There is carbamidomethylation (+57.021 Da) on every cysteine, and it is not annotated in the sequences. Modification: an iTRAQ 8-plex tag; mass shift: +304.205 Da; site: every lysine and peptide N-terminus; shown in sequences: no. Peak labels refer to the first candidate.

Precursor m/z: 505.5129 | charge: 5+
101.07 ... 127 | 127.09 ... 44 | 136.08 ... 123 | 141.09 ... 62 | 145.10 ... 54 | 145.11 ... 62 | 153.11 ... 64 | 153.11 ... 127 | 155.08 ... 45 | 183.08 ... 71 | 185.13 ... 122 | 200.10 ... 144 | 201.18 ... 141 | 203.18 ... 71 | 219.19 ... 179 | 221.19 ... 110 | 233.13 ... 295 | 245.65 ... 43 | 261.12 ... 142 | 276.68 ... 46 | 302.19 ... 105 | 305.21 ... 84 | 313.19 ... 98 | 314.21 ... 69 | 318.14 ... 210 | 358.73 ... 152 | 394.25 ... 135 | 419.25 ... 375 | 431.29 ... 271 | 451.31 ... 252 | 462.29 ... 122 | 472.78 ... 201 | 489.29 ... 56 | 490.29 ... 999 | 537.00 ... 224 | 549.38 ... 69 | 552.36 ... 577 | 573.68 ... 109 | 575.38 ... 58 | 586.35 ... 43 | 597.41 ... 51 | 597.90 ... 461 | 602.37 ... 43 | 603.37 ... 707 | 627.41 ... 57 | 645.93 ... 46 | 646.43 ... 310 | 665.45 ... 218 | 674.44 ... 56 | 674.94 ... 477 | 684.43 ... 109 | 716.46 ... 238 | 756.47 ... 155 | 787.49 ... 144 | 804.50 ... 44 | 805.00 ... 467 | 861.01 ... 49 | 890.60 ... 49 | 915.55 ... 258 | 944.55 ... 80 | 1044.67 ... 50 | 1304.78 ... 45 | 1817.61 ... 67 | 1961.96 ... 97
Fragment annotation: 451.31: y1, 552.36: y2, 276.68: y2^2+, 665.45: y3, 549.38: y4^2+, 597.90: y5^2+, 646.43: y6^2+, 431.29: y6^3+, 674.94: y7^2+, 756.47: y8^2+, 805.00: y9^2+, 537.00: y9^3+, 419.25: b1, 490.29: b2, 603.37: b3, 716.46: b4, 787.49: b5, 915.55: b6, 586.35: b3-NH3, 462.29: a2, 575.38: a3, 127.09: internal GP-CO, 155.08: internal GP, 185.13: internal AI, 200.10: internal AQ, 233.13: internal PY-CO, 261.12: internal PY, 313.19: internal IAQ, 318.14: internal PYG, 627.41: internal PPK, 684.43: internal GPPK, 944.55: internal PYGPPK, 101.07: immonium Q, 136.08: immonium Y, 305.21: whole tag
Proposed sequence: NAIIAQPYGPPKITK
Confidence in the match: high
Molecular formula: C96[13C]21H195N28[15N]3O29
Error: -2.8 ppm
Share of listed intensity explained: 77%
Residues the ladder does not order: none

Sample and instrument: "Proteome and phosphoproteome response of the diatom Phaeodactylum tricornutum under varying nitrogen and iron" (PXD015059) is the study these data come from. The sample under study is from Phaeodactylum tricornutum. Sample details: material: cells; fraction: fraction 1. Run on LTQ Orbitrap Velos.